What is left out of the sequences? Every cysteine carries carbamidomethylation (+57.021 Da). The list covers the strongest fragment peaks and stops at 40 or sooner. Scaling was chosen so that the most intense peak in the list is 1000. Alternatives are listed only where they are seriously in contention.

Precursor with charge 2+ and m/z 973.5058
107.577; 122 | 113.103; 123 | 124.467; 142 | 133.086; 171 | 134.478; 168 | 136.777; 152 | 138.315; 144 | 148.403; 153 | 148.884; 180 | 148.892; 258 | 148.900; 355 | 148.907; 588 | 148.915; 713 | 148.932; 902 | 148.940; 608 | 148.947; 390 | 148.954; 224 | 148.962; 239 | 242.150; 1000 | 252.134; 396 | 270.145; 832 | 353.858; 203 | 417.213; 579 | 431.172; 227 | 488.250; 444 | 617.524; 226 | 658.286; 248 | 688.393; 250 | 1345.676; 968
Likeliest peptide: [Acetyl]-NIFAIPNSDMIVNTNLK
Probability correct: 0.40
Other candidates: other (prob. 0.60)
Neutral mass: 1944.997 Da
Interpreted peaks: a_2 242.150, b_2-H2O 252.134, b_2 270.145, b_3 417.213, b_4 488.250, int PNSDMI 658.286, y_6 688.393, y_12 1345.676

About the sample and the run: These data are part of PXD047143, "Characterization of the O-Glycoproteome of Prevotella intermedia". Taxonomy: Prevotella intermedia ATCC 25611 = DSM 20706. The sample: strain: ATCC 25611. Digestion was done with trypsin. Spectrometer: Orbitrap Fusion Lumos.